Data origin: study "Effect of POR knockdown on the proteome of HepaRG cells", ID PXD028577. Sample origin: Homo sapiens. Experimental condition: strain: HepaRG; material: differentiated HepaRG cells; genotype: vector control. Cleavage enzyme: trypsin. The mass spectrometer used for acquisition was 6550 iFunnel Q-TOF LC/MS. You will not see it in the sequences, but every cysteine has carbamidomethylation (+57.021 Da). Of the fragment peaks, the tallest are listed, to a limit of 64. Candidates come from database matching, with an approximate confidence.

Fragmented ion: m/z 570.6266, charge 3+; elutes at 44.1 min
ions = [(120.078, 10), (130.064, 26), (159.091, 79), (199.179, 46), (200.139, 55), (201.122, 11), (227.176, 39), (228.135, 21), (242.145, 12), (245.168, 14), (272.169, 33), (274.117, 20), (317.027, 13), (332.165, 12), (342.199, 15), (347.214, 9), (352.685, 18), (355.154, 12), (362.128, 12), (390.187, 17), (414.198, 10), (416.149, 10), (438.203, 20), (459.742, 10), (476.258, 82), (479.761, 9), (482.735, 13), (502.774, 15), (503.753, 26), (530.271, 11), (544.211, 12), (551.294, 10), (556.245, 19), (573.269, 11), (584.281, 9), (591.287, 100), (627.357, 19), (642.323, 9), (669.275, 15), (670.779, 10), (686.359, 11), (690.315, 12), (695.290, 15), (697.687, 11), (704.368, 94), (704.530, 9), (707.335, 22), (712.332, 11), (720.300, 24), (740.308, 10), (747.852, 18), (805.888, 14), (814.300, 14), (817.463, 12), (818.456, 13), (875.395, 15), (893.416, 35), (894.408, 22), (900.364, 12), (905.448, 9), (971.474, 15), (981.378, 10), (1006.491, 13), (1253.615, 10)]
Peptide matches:
  NLTQYSWLLDGFPR, probability 0.99
Formula: C80H116N20O22; From protein: GTP:AMP phosphotransferase AK3, mitochondrial (AK3, Q9UIJ7); Location: 81-94; Taxon: Homo sapiens; Neutral mass: 1708.858 Da
Peak annotations:
| m/z | ion |
|---|---|
| 120.078 | immonium F |
| 159.091 | immonium W |
| 199.179 | int(LL-CO) |
| 200.139 | a2 |
| 227.176 | int(LL) |
| 228.135 | b2 |
| 272.169 | y2 |
| 274.117 | int(SW) |
| 342.199 | int(LLD) |
| 352.685 | y6 2+ |
| 476.258 | y4 |
| 573.269 | y5-H2O |
| 591.287 | y5 |
| 686.359 | y6-H2O |
| 690.315 | b6-NH3 |
| 704.368 | y6 |
| 707.335 | b6 |
| 817.463 | y7 |
| 875.395 | b7-H2O |
| 893.416 | b7 |
| 1006.491 | b8 |
| 1253.615 | y10 |